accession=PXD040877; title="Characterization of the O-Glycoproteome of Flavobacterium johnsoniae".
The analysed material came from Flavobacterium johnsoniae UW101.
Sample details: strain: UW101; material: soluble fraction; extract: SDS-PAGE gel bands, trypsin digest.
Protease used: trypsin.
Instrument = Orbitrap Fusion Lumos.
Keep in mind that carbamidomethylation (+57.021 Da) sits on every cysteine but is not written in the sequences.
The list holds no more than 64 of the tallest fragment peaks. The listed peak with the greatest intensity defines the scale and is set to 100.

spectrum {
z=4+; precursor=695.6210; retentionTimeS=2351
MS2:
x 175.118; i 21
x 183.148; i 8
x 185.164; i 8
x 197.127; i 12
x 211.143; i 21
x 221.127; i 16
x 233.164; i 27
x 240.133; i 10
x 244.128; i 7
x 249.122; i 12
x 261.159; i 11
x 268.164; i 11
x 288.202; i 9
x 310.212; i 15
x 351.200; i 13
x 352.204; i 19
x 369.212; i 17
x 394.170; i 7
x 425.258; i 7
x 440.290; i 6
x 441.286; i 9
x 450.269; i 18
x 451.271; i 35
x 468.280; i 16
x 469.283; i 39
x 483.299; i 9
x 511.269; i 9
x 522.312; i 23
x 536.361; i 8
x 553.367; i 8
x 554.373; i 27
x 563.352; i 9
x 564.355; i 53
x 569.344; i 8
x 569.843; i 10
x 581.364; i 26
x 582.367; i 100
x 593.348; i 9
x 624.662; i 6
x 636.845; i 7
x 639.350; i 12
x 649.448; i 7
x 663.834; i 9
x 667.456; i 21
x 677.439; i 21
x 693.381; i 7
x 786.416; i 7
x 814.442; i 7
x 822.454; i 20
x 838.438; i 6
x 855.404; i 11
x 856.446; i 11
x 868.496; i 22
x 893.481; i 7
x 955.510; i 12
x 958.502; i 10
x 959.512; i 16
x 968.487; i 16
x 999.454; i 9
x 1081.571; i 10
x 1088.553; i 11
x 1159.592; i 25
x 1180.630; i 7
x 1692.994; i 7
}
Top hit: IFTFLDKETIDALIAEHQTAPHLR [0.99]
Modified residues: none
Monoisotopic mass: 2778.4705 Da
Precursor mass error: -5.6 ppm
Matched intensity: 21%
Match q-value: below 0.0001
From protein: Tyrosine--tRNA ligase (tyrS, A5FMI1)
Residues: 273-296
Species: Flavobacterium johnsoniae
Neutral mass: 2778.455 Da
Stretches of unproven order: I1-F2, T3-E8, T9-I10, D11-A12, Q18-T19
Fragment assignments: 175.118 y1+ | 233.164 a2+ | 261.159 b2+ | 288.202 y2+ | 425.258 y3+ | 522.312 y4+ | 593.348 y5+ | 636.845 y11++ | 693.381 y12++ | 786.416 y14++ | 822.454 y7+ | 893.481 y16++ | 959.512 y8+ | 1088.553 y9+ | 1159.592 y10+